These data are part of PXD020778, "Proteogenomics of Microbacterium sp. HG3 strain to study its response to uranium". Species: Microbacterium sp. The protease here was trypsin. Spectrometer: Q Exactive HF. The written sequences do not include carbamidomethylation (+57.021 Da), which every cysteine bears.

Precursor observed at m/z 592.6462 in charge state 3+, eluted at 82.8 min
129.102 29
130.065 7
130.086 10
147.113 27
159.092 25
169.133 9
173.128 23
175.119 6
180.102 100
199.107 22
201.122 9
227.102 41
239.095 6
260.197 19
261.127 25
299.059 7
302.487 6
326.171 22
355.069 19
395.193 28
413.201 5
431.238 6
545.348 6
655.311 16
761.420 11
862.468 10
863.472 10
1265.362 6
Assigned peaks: 147.113 y(1) +K; 260.197 y(2) +L; 545.348 y(4) +WV; 761.420 y(6) +SE; 862.468 y(7) +T; 261.127 b(2) +IM[+15.9949]; 129.102 y(1)-H2O; 130.086 y(1)-NH3; 655.311 b(6)-H2O; 326.171 internal-PEV; 413.201 internal-PEVS; 159.092 imm W; 863.472 y(7) isotope
Call: IM[+15.9949]PEVSLQTSEWVLK
Chance of being right: 0.90
PTMs: oxidation on M2
Calculated mass: 1774.9175 Da
Precursor error: -0.4 ppm
Matched intensity: 42%
Cleavages seen: 6 of 14
Measured neutral mass: 1774.917 Da
Order taken from the database: I1-M2, P3-Q8, S10-E11, W12-V13